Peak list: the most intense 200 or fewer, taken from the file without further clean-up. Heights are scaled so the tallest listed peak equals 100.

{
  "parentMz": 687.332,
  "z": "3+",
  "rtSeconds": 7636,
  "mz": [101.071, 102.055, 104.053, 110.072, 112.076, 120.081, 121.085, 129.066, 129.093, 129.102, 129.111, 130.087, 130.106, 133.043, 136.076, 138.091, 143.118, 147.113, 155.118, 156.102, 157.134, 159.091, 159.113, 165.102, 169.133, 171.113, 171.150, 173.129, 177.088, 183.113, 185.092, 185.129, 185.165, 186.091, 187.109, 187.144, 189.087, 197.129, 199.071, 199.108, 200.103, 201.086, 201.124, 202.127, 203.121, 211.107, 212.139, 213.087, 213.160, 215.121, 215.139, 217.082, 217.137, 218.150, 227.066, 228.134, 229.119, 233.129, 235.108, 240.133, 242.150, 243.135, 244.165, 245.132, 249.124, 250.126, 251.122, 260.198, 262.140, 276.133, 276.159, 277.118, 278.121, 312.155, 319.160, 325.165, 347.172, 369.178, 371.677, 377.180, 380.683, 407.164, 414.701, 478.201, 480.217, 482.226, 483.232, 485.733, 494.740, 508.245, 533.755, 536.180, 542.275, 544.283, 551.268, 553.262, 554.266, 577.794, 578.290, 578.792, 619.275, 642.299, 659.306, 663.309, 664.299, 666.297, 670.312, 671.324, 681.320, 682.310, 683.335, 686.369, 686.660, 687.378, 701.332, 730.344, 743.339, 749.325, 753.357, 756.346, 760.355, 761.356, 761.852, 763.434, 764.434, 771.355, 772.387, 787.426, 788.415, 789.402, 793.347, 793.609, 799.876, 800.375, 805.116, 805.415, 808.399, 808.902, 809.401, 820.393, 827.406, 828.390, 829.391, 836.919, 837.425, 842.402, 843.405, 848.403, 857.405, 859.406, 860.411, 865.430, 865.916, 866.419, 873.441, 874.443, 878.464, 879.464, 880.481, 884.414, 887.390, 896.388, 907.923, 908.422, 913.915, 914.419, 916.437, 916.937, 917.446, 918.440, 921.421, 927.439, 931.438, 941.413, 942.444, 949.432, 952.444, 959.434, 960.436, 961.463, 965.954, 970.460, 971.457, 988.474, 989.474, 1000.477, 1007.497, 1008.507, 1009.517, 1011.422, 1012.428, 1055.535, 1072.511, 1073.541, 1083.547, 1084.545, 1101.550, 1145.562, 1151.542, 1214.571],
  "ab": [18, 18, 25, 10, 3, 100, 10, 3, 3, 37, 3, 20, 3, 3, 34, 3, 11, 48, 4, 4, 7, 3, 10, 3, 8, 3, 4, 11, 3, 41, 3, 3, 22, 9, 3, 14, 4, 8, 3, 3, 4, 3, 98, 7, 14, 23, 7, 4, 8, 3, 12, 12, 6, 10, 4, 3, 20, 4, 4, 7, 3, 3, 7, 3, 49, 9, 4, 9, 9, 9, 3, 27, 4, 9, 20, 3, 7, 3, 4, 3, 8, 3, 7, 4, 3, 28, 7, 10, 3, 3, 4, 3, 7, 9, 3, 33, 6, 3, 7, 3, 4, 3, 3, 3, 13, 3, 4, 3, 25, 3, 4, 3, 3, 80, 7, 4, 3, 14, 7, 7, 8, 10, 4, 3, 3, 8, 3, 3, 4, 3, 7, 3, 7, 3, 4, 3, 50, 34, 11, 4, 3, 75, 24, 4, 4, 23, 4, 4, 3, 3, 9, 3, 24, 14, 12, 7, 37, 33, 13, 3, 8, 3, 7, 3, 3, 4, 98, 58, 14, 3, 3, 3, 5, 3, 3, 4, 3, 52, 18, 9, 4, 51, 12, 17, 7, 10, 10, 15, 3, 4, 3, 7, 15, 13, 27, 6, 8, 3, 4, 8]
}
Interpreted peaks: 101.071 -> immonium Q, 102.055 -> a1, 104.053 -> immonium M, 120.081 -> immonium F, 121.085 -> immonium F M+1, 129.102 -> y1-H2O, 130.087 -> y1-NH3, 130.106 -> y1-H2O M+1, 136.076 -> immonium Y, 147.113 -> y1, 189.087 -> int(TD-CO), 199.071 -> int(TD-H2O), 200.103 -> int(AQ), 201.124 -> a2, 202.127 -> a2 M+1, 211.107 -> b2-H2O, 217.082 -> int(TD), 217.137 -> int(IM-CO), 229.119 -> b2, 235.108 -> int(AY), 242.150 -> int(QI), 245.132 -> int(IM), 262.140 -> y2, 276.133 -> int(FQ), 312.155 -> b3-H2O, 319.160 -> y3, 347.172 -> int(FQA), 414.701 -> y7(2+), 480.217 -> y8(2+), 482.226 -> y4, 483.232 -> y4 M+1, 485.733 -> b9-H2O(2+), 494.740 -> b9(2+), 542.275 -> b10-H2O(2+), 553.262 -> y5, 554.266 -> y5 M+1, 663.309 -> y6-H2O, 664.299 -> y6-NH3, 670.312 -> b6-H2O, 681.320 -> y6, 771.355 -> b7-H2O, 799.876 -> y14-NH3(2+), 800.375 -> y14-NH3(2+) M+1, 808.399 -> y14(2+), 808.902 -> y14(2+) M+1, 809.401 -> y14(2+) M+2, 828.390 -> y7, 829.391 -> y7 M+1, 842.402 -> b8-H2O, 843.405 -> b8-H2O M+1, 857.405 -> y15-NH3(2+), 860.411 -> b8, 865.916 -> y15(2+), 866.419 -> y15(2+) M+1, 907.923 -> y16-NH3(2+), 908.422 -> y16-NH3(2+) M+1, 916.437 -> y16(2+), 916.937 -> y16(2+) M+1, 917.446 -> y16(2+) M+2, 941.413 -> y8-H2O, 959.434 -> y8, 960.436 -> y8 M+1, 970.460 -> b9-H2O, 971.457 -> b9-H2O M+1, 988.474 -> b9, 989.474 -> b9 M+1, 1072.511 -> y9, 1083.547 -> b10-H2O, 1084.545 -> b10-H2O M+1, 1101.550 -> b10, 1214.571 -> b11-H2O
Best candidate: EVTDSRTAQIMFQAYGDK
Estimated probability: 99%
Next best: -
Mods: none | Chemical formula: C88H138N24O31S | Protein match: Acetyl-CoA carboxylase 1 (ACACA, Q13085) | Observed mass: 2058.974 Da | Stretches of unproven order: E1-V2, S5-A8

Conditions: The sample under study is from Homo sapiens. Experimental condition: material: colorectal tissue, microdissected cells (FFPE); clinical group: cancer. Digestion was done with trypsin. Precursors were fragmented using HCD.